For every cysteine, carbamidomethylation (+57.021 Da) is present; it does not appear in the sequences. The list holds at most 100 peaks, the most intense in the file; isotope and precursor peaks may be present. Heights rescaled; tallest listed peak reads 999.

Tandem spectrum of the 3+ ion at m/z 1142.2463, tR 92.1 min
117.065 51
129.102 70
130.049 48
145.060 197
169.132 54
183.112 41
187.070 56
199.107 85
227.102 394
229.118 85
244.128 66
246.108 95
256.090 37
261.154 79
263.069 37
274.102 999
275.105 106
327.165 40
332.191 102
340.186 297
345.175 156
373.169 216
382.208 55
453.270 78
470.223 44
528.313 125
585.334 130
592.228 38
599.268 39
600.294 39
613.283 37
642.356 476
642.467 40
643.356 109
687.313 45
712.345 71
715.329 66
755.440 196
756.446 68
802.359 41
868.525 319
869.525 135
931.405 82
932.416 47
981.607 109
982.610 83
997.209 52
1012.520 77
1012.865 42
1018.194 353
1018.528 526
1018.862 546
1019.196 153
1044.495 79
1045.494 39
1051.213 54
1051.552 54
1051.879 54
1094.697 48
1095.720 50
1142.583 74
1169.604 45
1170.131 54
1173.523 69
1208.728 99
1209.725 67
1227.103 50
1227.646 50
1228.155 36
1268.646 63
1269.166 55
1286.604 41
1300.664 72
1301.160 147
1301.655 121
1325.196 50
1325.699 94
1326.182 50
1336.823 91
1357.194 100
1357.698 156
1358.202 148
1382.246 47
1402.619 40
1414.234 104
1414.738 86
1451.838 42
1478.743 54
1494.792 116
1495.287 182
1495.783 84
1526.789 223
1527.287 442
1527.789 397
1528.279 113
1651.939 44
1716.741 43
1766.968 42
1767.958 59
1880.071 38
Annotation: y2 at 261.15 | y3 at 332.19 | y5 at 528.31 | y6 at 585.33 | y7 at 642.36 | y8 at 755.44 | y9 at 868.53 | y10 at 981.61 | y11 at 1094.70 | y12 at 1208.73 | y13 at 1336.82 | y14 at 1451.84 | y16 at 1651.94 | y17 at 1766.97 | y18 at 1880.07 | y22++ at 1169.60 | y24++ at 1300.66 | y25++ at 1357.19 | y28++ at 1526.79 | y29+++ at 1051.21 | b2 at 145.06 | b3 at 274.10 | b4 at 373.17 | b5 at 470.22 | b6 at 599.27 | b7 at 712.35 | y1-H2O at 129.10 | y2-NH3 at 244.13 | y25-CH4SO++ at 1325.20 | y28-CH4SO++ at 1494.79 | b3-H2O at 256.09 | a2 at 117.07 | a3 at 246.11 | a4 at 345.18 | internal GE at 187.07 | internal PE-CO at 199.11 | internal PE at 227.10 | internal EV at 229.12 | internal M(+15.99)D at 263.07 | internal PEI at 340.19 | internal PVAN at 382.21 | internal PEIL at 453.27 | internal PEILM(+15.99)D at 715.33 | b3 13C at 275.11 | y7 13C at 643.36 | y8 13C at 756.45 | y9 13C at 869.53 | y10 13C at 982.61 | y29+++ 13C at 1051.55 | y29+++ 13C2 at 1051.88 | y12 13C at 1209.73 | y24++ 13C at 1301.16 | y24++ 13C2 at 1301.66 | y25-CH4SO++ 13C at 1325.70 | y25++ 13C at 1357.70 | y25++ 13C2 at 1358.20 | y28-CH4SO++ 13C at 1495.29 | y28-CH4SO++ 13C2 at 1495.78 | y28++ 13C at 1527.29 | y28++ 13C2 at 1527.79 | y28++ 13C3 at 1528.28 | y17 13C at 1767.96
Peptide call: SGEVPEILM(+15.99)DSEIELDEADKNLILIGGPVANK
Confidence: 50%
Not ruled out: SGEVPEIIM(+15.99)DSEIELDEADKNLILIGGPVANK, probability 50%
Mass alone cannot separate the I and L versions.
Neutral mass: 3423.717 Da

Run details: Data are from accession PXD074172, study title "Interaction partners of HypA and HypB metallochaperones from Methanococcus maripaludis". The analysed material came from Methanococcus maripaludis. Sample conditions: material: Strep-Tactin affinity-purified protein complexes. Enzyme: trypsin. The data come from Orbitrap Fusion Lumos.